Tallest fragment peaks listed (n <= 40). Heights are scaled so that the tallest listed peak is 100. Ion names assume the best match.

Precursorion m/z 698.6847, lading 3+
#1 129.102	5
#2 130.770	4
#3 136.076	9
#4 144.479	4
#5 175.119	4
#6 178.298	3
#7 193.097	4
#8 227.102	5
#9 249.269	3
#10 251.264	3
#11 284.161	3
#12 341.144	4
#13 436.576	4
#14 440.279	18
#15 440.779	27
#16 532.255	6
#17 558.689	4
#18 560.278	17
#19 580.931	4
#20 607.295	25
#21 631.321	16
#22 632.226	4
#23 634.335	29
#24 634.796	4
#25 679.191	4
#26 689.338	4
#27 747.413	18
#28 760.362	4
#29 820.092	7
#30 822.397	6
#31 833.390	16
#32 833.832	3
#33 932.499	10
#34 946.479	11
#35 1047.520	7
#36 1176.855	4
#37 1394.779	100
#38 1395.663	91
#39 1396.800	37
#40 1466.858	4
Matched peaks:
mz,ion
175.119,y1
634.335,y5
747.413,y6
932.499,y8
607.295,b5
833.390,b7
946.479,b8
1047.520,b9
341.144,internal NPE
Best match: (cam)-IHNANPELTDGQIQAM(ox)LR (0.25) / IH(cam)NANPELTDGQIQAM(ox)LR (0.10)
Neutral mass: 2093.032 Da

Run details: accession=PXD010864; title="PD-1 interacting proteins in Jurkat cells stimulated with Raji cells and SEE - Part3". The sample was obtained from Homo sapiens. Experimental condition: strain: Jurkat T cells with Raji B cells; material: cell lysate; extract: Strep-Tactin affinity purification of PD-1 complexes. Enzyme used for proteolysis: trypsin. The instrument in this experiment was Orbitrap Fusion Lumos. The software merged each recognised isotope cluster into one peak at charge 1.